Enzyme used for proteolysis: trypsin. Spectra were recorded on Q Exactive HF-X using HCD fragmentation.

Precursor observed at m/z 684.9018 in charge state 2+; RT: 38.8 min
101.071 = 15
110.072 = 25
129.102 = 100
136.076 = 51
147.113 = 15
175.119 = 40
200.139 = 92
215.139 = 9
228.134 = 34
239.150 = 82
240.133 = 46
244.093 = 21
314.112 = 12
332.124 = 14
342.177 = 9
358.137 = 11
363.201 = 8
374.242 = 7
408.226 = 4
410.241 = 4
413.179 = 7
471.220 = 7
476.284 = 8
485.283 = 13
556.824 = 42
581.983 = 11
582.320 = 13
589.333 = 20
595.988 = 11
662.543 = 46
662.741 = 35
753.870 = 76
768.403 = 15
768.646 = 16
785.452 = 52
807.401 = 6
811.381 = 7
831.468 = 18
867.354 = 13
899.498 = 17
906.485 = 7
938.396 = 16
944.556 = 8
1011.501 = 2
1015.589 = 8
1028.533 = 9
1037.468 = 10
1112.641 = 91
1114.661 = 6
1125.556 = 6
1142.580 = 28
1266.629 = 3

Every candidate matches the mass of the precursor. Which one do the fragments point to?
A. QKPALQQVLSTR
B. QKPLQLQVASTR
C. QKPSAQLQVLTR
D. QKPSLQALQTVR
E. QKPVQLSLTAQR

The answer is A. Counting the matched b and y ions gives 8 for A, 5 for B, 4 for C, 4 for D and 4 for E.

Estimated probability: 0.99
Fragment matches:
101.071  a1
175.119  y1
239.150  b2-H2O
240.133  b2-NH3
363.201  y3
408.226  b4-NH3
410.241  PALQ internal
476.284  y4
556.824  y10 2+
589.333  b11-NH3 2+
831.468  y7
944.556  y8
1015.589  y9
1112.641  y10
Probable co-eluting peptide: NINENPVSQNLK [z=2] - y1 147.113, b2 228.134, b3 342.177, y3 374.242, b4 471.220, y7 785.452, y8 899.498, y9 1028.533, y10 1142.580